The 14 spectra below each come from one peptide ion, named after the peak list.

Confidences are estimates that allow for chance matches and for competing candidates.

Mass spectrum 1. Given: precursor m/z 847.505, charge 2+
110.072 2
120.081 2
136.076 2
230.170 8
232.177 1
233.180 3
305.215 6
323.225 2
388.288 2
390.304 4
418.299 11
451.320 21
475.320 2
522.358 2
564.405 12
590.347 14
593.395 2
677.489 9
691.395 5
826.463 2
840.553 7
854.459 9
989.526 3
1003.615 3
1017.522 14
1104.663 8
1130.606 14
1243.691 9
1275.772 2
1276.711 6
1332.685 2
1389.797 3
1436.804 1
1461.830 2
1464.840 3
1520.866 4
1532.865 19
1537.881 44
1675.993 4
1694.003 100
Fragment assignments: y1 (451.32), y2 (564.41), y3 (677.49), y4 (840.55), y5 (1003.62), y6 (1104.66), y8 (1276.71), b1 (418.30), b2 (475.32), b3 (590.35), b4 (691.40), b5 (854.46), b6 (1017.52), b7 (1130.61), b8 (1243.69), a1 (390.30), a5 (826.46), a6 (989.53), precursor (1694.00), Y immonium (136.08), tag ion (305.22)
Proposed peptides: {"[TMTpro]-LGDTYYLLK[TMTpro]": 0.99}
Modified residues: a TMTpro tag on the N-terminus and a TMTpro tag on K9; Chemical formula: C68[13C]14H130N12[15N]4O21; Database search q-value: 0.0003; Protein match: LOW QUALITY PROTEIN: coiled-coil domain-containing protein 141 (CCDC141, A0A9F2N2T5); Taxon: Python bivittatus

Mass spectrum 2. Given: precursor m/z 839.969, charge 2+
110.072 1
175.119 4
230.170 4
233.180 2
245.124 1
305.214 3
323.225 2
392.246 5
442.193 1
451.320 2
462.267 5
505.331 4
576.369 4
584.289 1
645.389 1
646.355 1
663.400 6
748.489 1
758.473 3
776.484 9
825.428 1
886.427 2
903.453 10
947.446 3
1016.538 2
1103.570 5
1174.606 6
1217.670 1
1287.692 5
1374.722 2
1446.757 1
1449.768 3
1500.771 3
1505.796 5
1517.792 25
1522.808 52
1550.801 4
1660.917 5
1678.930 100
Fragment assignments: y1 (175.12), y4 (462.27), y8 (903.45), y9 (1016.54), y10 (1103.57), y11 (1174.61), y12 (1287.69), b1 (392.25), b2 (505.33), b3 (576.37), b4 (663.40), b5 (776.48), b9 (1217.67), y2-NH3 (245.12), y8-NH3 (886.43), b4-H2O (645.39), b5-H2O (758.47), a5 (748.49), precursor (1678.93), int. PSQE (442.19), tag ion (305.21)
Proposed peptides: {"[TMTpro]-SLASLPSQESLSR": 0.99}
Modified residues: a TMTpro tag on the N-terminus; Chemical formula: C65[13C]7H124N18[15N]2O25; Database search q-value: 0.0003; Protein match: Nuclear mitotic apparatus protein 1 isoform X1 (NUMA1, A0A9F5J818); Taxon: Python bivittatus

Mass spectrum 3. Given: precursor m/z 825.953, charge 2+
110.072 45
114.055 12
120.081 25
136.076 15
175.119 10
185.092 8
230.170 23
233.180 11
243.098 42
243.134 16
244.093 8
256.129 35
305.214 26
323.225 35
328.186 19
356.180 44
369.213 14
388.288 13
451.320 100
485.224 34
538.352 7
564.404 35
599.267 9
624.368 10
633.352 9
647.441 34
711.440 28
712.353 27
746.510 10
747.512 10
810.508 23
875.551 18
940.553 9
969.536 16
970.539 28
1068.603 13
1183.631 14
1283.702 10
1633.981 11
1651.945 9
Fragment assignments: y1 (451.32), y2 (564.40), y3 (711.44), y4 (810.51), b1 (114.06), b2 (243.10), b3 (356.18), b4 (485.22), b5 (599.27), b6 (712.35), y3-CH4SO (647.44), y4-CH4SO (746.51), y5-CH4SO (875.55), a3 (328.19), int. EL (243.13), int. EN (244.09), tag ion (305.21)
Proposed peptides: {"[Acetyl]-AELENLEVM[Oxidation]IK[TMTpro]": 0.99}
Modified residues: acetylation on the N-terminus, oxidation on M9 and a TMTpro tag on K11; Chemical formula: C66[13C]7H124N14[15N]2O24S; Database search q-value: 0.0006; Protein match: BCL2-associated athanogene 6 (BAG6, A0A9F2R7K7); Taxon: Python bivittatus

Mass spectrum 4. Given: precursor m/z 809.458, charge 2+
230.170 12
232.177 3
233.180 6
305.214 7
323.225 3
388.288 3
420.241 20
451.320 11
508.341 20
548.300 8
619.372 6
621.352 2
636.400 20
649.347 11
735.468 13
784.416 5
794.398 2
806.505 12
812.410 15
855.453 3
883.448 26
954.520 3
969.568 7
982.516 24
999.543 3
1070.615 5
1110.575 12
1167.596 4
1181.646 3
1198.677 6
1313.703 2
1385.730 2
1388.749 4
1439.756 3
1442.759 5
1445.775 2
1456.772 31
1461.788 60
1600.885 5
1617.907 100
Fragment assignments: y1 (451.32), y2 (508.34), y3 (636.40), y4 (735.47), y5 (806.51), y6 (969.57), y7 (1070.62), y8 (1198.68), b1 (420.24), b2 (548.30), b3 (649.35), b4 (812.41), b5 (883.45), b6 (982.52), b7 (1110.58), b8 (1167.60), y3-NH3 (619.37), y8-NH3 (1181.65), b4-H2O (794.40), a3 (621.35), a4 (784.42), a5 (855.45), a6 (954.52), precursor (1617.91), tag ion (305.21)
Proposed peptides: {"[TMTpro]-DQTYAVQGK[TMTpro]": 0.99}
Modified residues: a TMTpro tag on the N-terminus and a TMTpro tag on K9; Chemical formula: C59[13C]14H118N14[15N]4O22; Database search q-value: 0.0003; Protein match: Popeye domain-containing protein 2 isoform X1 (POPDC2, A0A9F2R424); Taxon: Python bivittatus

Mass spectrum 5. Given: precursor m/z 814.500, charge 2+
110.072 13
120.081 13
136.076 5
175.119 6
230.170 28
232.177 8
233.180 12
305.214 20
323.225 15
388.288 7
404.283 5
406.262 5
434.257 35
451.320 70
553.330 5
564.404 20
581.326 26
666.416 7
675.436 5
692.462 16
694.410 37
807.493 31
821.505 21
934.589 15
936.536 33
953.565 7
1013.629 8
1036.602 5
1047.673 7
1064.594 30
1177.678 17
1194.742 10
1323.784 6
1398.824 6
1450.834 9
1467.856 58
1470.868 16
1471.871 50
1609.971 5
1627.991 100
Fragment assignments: y1 (451.32), y2 (564.40), y3 (692.46), y4 (821.51), y5 (934.59), y6 (1047.67), y7 (1194.74), b1 (434.26), b2 (581.33), b3 (694.41), b4 (807.49), b5 (936.54), b6 (1064.59), b7 (1177.68), y3-NH3 (675.44), a1 (406.26), a2 (553.33), a3 (666.42), a6 (1036.60), precursor (1627.99), F immonium (120.08), tag ion (305.21)
Proposed peptides: {"[TMTpro]-EFLLEQIK[TMTpro]": 0.99}
Modified residues: a TMTpro tag on the N-terminus and a TMTpro tag on K8; Chemical formula: C64[13C]14H128N12[15N]4O20; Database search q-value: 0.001; Protein match: Leucine-rich repeat flightless-interacting protein 1 isoform X17 (LRRFIP1, A0A9F2R6V2); Taxon: Python bivittatus

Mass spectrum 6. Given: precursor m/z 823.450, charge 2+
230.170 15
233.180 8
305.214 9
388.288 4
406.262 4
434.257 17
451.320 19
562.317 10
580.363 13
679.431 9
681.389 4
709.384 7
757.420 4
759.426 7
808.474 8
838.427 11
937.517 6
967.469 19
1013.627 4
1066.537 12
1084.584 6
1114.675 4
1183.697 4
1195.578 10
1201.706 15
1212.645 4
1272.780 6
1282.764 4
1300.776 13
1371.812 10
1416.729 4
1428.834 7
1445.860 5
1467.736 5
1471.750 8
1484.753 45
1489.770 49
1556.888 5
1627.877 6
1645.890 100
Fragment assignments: y1 (451.32), y2 (580.36), y3 (679.43), y4 (808.47), y5 (937.52), y6 (1084.58), y7 (1212.65), b1 (434.26), b2 (562.32), b3 (709.38), b4 (838.43), b5 (967.47), b6 (1066.54), b7 (1195.58), a1 (406.26), a3 (681.39), precursor (1645.89), tag ion (305.21)
Proposed peptides: {"[TMTpro]-EQFEEVEK[TMTpro]": 0.99}
Modified residues: a TMTpro tag on the N-terminus and a TMTpro tag on K8; Chemical formula: C61[13C]14H118N12[15N]4O24; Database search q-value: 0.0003; Protein match: Glucosidase 2 subunit beta (PRKCSH, A0A9F2MX64); Taxon: Python bivittatus

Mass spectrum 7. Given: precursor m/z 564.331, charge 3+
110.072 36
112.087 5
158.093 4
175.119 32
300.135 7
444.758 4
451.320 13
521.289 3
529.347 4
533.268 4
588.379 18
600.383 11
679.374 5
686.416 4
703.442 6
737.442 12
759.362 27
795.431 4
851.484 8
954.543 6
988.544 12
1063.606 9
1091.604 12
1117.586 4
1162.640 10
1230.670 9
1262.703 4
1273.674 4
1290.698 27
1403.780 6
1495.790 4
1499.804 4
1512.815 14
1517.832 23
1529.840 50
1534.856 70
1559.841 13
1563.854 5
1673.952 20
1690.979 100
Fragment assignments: y1 (175.12), y4 (529.35), y5 (600.38), y6 (737.44), y7 (851.48), y8 (988.54), y9 (1117.59), y10 (1230.67), b3 (703.44), b5 (954.54), b6 (1091.60), b7 (1162.64), b8 (1290.70), b9 (1403.78), y1-NH3 (158.09), b3-NH3 (686.42), b8-NH3 (1273.67), a6 (1063.61), a8 (1262.70), precursor (1690.98), H immonium (110.07), R-NH3 immonium (112.09)
Proposed peptides: {"[TMTpro]-RLEHNHAQLLR": 0.99}
Modified residues: a TMTpro tag on the N-terminus; Chemical formula: C67[13C]7H124N24[15N]2O19; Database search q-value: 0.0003; Protein match: Caveolae-associated protein 2 (CAVIN2, A0A9F2N561); Taxon: Python bivittatus

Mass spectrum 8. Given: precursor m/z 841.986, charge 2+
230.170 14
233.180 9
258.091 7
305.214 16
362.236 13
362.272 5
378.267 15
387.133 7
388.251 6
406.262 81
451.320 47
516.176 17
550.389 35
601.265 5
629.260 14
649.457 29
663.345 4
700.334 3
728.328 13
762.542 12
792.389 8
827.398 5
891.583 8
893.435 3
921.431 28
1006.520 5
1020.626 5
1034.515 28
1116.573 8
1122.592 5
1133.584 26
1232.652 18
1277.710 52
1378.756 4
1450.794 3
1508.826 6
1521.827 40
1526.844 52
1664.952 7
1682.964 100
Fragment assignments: y1 (451.32), y2 (550.39), y3 (649.46), y4 (762.54), y5 (891.58), y6 (1020.63), y8 (1277.71), b1 (406.26), b3 (663.35), b4 (792.39), b5 (921.43), b6 (1034.52), b7 (1133.58), b8 (1232.65), a1 (378.27), a5 (893.44), a6 (1006.52), precursor (1682.96), int. PC[Carbamidomethyl] (258.09), int. PC[Carbamidomethyl]E (387.13), int. PC[Carbamidomethyl]EE (516.18), int. PC[Carbamidomethyl]EEI (629.26), int. PC[Carbamidomethyl]EEIV (728.33), tag ion (305.21)
Proposed peptides: {"[TMTpro]-TPC[Carbamidomethyl]EEIVVK[TMTpro]": 0.99}
Modified residues: a TMTpro tag on the N-terminus, carbamidomethylation on C3 and a TMTpro tag on K9; Chemical formula: C62[13C]14H129N13[15N]4O22S; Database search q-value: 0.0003; Protein match: Filamin-A isoform X1 (FLNA, A0A9F2N943); Taxon: Python bivittatus

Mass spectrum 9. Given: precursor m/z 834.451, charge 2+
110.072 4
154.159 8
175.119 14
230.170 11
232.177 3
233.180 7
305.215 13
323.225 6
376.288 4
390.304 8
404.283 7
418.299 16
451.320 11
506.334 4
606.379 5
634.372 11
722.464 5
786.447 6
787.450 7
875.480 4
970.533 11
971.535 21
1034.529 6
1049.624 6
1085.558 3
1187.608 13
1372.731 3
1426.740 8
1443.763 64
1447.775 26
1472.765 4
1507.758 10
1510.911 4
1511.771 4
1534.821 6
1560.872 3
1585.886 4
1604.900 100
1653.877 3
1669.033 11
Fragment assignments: y1 (175.12), y9 (1034.53), b1 (418.30), b3 (634.37), y9-CH4SO (970.53), y10-CH4SO (1085.56), b6-CH4SO (875.48), a1 (390.30), a3 (606.38), tag ion (305.22)
Proposed peptides: {"[TMTpro]-ITDGTM[Oxidation]LQAIER": 0.90}
Modified residues: a TMTpro tag on the N-terminus and oxidation on M6; Chemical formula: C64[13C]7H123N17[15N]2O24S; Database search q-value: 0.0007; Protein match: Coatomer subunit gamma (COPG2, A0A9F5N669); Taxon: Python bivittatus

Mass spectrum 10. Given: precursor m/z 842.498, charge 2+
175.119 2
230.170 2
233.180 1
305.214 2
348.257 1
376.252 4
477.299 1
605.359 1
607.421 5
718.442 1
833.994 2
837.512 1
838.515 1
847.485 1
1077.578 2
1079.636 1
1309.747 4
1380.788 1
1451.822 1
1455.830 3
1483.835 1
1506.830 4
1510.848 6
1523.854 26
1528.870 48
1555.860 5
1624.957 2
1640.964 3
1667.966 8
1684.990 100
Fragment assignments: y1 (175.12), y2 (607.42), y4 (837.51), y6 (1079.64), b1 (376.25), b2 (477.30), b3 (605.36), b4 (718.44), b5 (847.49), b7 (1077.58), a1 (348.26), tag ion (305.21)
Proposed peptides: {"[TMTpro]-ATQLETEK[TMTpro]R": 0.90}
Modified residues: a TMTpro tag on the N-terminus and a TMTpro tag on K8; Chemical formula: C60[13C]14H128N16[15N]4O23; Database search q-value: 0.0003; Protein match: Dystrophin-like (LOC103062955, A0A9F5MVI1); Taxon: Python bivittatus

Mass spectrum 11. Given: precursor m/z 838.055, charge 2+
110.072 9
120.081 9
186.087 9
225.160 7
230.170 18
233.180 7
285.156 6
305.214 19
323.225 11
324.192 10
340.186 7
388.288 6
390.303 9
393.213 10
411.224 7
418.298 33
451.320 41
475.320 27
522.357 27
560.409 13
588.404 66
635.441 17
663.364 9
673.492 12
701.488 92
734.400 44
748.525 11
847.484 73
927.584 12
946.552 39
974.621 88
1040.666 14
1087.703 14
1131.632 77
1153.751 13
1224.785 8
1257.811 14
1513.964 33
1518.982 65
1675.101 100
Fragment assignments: y1 (451.32), y2 (522.36), y3 (635.44), y4 (748.53), y6 (974.62), y7 (1087.70), y9 (1257.81), b1 (418.30), b2 (475.32), b3 (588.40), b4 (701.49), b6 (927.58), b7 (1040.67), b8 (1153.75), b9 (1224.79), a1 (390.30), a3 (560.41), a4 (673.49), precursor (1675.10), int. LPE (340.19), tag ion (305.21)
Proposed peptides: {"[TMTpro]-LGLLPELLAK[TMTpro]": 0.99}
Modified residues: a TMTpro tag on the N-terminus and a TMTpro tag on K10; Chemical formula: C67[13C]14H141N13[15N]4O19; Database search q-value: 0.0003; Protein match: Lysosomal acid lipase/cholesteryl ester hydrolase (LOC103063238, A0A9F3QW70); Taxon: Python bivittatus

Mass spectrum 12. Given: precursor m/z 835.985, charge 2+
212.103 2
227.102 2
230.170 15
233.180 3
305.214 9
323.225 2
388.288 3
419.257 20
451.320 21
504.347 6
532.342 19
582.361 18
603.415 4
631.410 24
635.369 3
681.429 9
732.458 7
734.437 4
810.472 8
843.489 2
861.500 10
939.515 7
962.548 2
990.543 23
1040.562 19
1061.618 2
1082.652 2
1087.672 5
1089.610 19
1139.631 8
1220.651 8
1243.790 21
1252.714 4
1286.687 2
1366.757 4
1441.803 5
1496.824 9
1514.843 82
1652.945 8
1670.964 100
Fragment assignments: y1 (451.32), y2 (582.36), y3 (681.43), y4 (810.47), y5 (939.52), y6 (1040.56), y7 (1139.63), y8 (1252.71), b1 (419.26), b2 (532.34), b3 (631.41), b4 (732.46), b5 (861.50), b6 (990.54), b7 (1089.61), b8 (1220.65), b5-H2O (843.49), a2 (504.35), a3 (603.42), a6 (962.55), a7 (1061.62), precursor (1670.96), tag ion (305.21)
Proposed peptides: {"[TMTpro]-NLVTEEVMK[TMTpro]": 0.99}
Modified residues: a TMTpro tag on the N-terminus and a TMTpro tag on K9; Chemical formula: C61[13C]14H129N13[15N]4O22S; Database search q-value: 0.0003; Protein match: Glucose-6-phosphate isomerase (GPI, A0A9F2WK37); Taxon: Python bivittatus

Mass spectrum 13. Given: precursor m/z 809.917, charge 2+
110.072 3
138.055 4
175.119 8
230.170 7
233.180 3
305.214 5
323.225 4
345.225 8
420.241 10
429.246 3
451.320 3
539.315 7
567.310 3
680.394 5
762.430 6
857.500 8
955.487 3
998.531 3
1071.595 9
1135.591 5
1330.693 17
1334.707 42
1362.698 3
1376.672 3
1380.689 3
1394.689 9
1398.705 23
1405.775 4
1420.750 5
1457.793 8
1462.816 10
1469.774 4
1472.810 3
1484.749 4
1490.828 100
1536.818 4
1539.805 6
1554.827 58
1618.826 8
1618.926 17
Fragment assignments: y1 (175.12), b1 (420.24), b2 (567.31), b3 (680.39), b5 (955.49), y9-CH4SO (1135.59), a2 (539.32), precursor (1618.83), tag ion (305.21)
Proposed peptides: {"[TMTpro]-DFLM[Oxidation]QQTM[Oxidation]LR": 0.90}
Modified residues: a TMTpro tag on the N-terminus, oxidation on M4 and oxidation on M8; Chemical formula: C63[13C]7H116N16[15N]2O21S2; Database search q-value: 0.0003; Protein match: Lactoylglutathione lyase (GLO1, A0A9F2WIR1); Taxon: Python bivittatus

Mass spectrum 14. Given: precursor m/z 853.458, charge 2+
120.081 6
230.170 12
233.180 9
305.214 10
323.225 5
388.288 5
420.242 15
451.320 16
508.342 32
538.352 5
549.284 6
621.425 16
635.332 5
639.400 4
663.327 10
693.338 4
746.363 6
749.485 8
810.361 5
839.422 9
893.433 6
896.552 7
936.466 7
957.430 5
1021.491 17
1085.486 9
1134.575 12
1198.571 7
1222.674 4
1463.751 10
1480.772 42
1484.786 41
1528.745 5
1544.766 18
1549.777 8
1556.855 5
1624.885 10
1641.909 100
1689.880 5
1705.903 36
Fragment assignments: y1 (451.32), y2 (508.34), y3 (621.43), y4 (749.49), y5 (896.55), b1 (420.24), b2 (549.28), b3 (663.33), b4 (810.36), b5 (957.43), b6 (1085.49), b7 (1198.57), y8-CH4SO (1222.67), b4-CH4SO (746.36), b5-CH4SO (893.43), b6-CH4SO (1021.49), b7-CH4SO (1134.58), a3 (635.33), precursor (1705.90), F immonium (120.08), tag ion (305.21)
Proposed peptides: {"[TMTpro]-DENM[Oxidation]FQIGK[TMTpro]": 0.99}
Modified residues: a TMTpro tag on the N-terminus, oxidation on M4 and a TMTpro tag on K9; Chemical formula: C62[13C]14H122N14[15N]4O23S; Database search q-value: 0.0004; Protein match: Activated RNA polymerase II transcriptional coactivator p15 (SUB1, A0A9F2Q450); Taxon: Python bivittatus

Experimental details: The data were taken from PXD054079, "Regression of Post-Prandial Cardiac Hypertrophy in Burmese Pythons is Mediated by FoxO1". Source species: Python bivittatus. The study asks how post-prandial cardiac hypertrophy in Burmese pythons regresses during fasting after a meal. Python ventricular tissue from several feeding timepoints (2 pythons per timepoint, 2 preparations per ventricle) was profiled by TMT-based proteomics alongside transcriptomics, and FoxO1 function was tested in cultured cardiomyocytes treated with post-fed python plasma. Protein digestion was performed with trypsin. The measurements were made on Q Exactive HF-X. The software merged each recognised isotope cluster into one peak at charge 1.